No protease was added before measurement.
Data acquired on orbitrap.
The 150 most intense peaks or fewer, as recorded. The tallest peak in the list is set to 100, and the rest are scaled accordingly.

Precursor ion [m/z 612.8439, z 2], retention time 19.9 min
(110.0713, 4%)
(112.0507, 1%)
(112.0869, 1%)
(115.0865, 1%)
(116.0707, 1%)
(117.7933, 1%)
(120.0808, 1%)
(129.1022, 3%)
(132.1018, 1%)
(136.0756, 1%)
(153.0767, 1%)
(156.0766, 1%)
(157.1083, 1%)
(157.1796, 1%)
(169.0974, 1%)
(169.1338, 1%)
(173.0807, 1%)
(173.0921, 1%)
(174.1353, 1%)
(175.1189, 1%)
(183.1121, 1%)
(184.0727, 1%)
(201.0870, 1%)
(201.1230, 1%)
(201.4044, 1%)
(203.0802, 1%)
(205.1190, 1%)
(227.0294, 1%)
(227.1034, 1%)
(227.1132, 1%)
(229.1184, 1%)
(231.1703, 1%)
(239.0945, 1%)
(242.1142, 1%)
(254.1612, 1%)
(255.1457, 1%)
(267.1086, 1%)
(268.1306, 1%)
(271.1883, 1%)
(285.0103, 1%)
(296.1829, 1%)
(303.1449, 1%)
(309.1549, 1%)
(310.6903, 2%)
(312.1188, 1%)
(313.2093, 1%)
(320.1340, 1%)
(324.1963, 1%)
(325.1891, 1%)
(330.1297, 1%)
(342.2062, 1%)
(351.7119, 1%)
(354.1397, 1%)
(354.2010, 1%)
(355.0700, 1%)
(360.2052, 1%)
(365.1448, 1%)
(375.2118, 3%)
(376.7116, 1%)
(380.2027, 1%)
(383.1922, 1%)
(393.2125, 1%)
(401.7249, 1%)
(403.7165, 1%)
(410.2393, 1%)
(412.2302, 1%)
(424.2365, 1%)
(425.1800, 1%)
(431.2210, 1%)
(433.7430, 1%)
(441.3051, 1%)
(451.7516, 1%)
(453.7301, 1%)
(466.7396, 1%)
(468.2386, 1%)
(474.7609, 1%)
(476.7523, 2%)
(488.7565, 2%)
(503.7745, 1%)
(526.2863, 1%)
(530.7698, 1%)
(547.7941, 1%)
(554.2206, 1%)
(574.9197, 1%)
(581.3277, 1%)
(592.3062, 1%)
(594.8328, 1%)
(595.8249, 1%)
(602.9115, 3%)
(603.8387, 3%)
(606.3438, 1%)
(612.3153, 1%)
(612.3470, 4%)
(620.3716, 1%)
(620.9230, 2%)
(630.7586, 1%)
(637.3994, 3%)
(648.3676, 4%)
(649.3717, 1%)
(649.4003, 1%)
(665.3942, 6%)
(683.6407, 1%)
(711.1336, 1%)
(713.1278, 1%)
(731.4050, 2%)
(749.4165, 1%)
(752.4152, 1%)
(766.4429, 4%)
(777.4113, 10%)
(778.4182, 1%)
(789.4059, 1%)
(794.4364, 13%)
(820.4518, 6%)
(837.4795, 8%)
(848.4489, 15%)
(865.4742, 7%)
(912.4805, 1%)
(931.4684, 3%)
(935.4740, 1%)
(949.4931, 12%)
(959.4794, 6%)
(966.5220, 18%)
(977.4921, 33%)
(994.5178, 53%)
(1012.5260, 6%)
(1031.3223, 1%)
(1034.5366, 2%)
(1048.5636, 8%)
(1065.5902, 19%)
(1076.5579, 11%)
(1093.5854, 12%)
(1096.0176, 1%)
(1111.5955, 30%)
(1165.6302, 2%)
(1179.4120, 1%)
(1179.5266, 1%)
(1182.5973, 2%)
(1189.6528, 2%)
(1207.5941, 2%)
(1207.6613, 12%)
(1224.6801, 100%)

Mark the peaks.
y1 +L = 132.1018; y2 +V = 231.1703; y8 = 912.4805; b2 +RR = 313.2093; b3 +K = 441.3051; b5 +SH = 665.3942; b6 +E = 794.4364; b7 +A = 865.4742; b8 +E = 994.5178; b9 +V = 1093.5854; y3-H2O = 342.2062; b2-NH3 = 296.1829; b5-NH3 = 648.3676; b5-H2O++ = 324.1963; b6-NH3 = 777.4113; b7-NH3 = 848.4489; b7-H2O++ = 424.2365; b8-NH3 = 977.4921; b8-H2O++ = 488.7565; b9-NH3 = 1076.5579; a5 = 637.3994; a6 = 766.4429; a7 = 837.4795; a8 = 966.5220; a9 = 1065.5902; parent-H2O++ = 603.8387; parent = 1224.6801; int(EAE-H2O) = 312.1188; int(EAE) = 330.1297; int(SHE) = 354.1397; int(SHEA) = 425.1800; immonium H = 110.0713; immonium R-NH3 = 112.0869; b5-NH3 13C = 649.3717; b6-NH3 13C = 778.4182

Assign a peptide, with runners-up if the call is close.
RRKSHEAEVL
Reliability: near certain

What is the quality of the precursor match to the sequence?
The calculated m/z equals 612.8440; accordingly, the error equals -0.2 ppm.

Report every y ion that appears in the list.
y1, y2 and y8.